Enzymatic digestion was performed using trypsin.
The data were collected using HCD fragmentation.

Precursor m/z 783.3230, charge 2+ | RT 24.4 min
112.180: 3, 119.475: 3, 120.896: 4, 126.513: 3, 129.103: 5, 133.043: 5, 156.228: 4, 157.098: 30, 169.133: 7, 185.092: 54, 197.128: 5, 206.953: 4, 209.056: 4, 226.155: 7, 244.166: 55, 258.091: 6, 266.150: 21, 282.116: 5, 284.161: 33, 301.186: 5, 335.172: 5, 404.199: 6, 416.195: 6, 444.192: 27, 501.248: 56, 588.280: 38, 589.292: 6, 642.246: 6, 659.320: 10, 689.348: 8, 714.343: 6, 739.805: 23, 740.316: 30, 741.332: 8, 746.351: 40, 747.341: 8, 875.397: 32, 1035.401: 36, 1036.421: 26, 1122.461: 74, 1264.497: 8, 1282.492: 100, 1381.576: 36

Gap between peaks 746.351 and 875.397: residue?
Between the peaks lies a gap of 129.046, matching glutamate (E), for which the residue mass is 129.043.

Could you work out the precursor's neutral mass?
1564.631 Da. Working: subtract the proton mass 1.00728 from the m/z, then multiply by 2.

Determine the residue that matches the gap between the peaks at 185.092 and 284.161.
They sit 99.069 apart, and that matches valine (V) (residue mass 99.068).

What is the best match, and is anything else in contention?
SPVC(+57.02)SC(+57.02)ESASPC(+57.02)PK - 99%

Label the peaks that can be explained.
- y1-18, 129.103
- immonium C(cam), 133.043
- a2, 157.098
- PV-28 internal, 169.133
- b2, 185.092
- PV internal, 197.128
- y2-18, 226.155
- y2, 244.166
- PC(+57.02) internal, 258.091
- b3-18, 266.150
- b3, 284.161
- y3, 404.199
- a4, 416.195
- b4, 444.192
- y4, 501.248
- y5, 588.280
- y6, 659.320
- y13(2+), 739.805
- y7, 746.351
- y8, 875.397
- y10, 1122.461
- y11-18, 1264.497
- y11, 1282.492
- y12, 1381.576

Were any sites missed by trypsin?
There are none.